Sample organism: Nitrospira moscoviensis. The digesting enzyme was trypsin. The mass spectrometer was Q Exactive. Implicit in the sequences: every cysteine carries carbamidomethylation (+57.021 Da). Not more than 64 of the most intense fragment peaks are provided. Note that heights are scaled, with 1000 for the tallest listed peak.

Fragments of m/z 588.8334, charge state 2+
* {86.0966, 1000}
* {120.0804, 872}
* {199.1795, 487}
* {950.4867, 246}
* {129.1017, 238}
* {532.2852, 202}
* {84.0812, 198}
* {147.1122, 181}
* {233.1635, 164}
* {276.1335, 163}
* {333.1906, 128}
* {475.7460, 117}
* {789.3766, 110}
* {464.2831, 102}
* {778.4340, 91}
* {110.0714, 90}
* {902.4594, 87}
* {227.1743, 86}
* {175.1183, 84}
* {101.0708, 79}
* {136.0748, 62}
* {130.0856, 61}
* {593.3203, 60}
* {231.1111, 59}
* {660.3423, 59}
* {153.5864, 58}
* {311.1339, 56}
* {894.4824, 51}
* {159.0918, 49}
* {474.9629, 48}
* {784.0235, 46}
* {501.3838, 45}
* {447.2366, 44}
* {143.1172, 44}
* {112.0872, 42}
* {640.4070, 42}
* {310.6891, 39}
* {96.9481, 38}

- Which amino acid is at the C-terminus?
  The residue is lysine (K).

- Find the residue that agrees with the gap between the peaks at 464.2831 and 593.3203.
  The gap comes to 129.0372. The residue that fits is glutamate (E), residue mass 129.0426.

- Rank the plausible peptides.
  {"LLGN[+0.9840]GKEFGLK": "98%"}

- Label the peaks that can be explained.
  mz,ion
84.0812,immonium K-NH3
86.0966,immonium L/I
120.0804,immonium F
129.1017,y1-H2O
130.0856,y1-NH3
147.1122,y1
199.1795,a2
227.1743,b2
447.2366,y8++
464.2831,y4
475.7460,y9++
532.2852,y10++
593.3203,y5
778.4340,y7
950.4867,y9

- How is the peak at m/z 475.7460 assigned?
  The signal at m/z 475.7460 corresponds to y9++, namely the last 9 residues (GNGKEFGLK), charge 2+.

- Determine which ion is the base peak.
  The peak at m/z 86.0966 is the ion immonium L/I, which here means the immonium ion of leucine or isoleucine.

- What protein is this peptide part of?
  glucose-1-phosphate thymidylyltransferase (rffH, A0A0K2GG89), residues 64 to 74.

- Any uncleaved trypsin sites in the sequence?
  Count: 1. Location: after K6.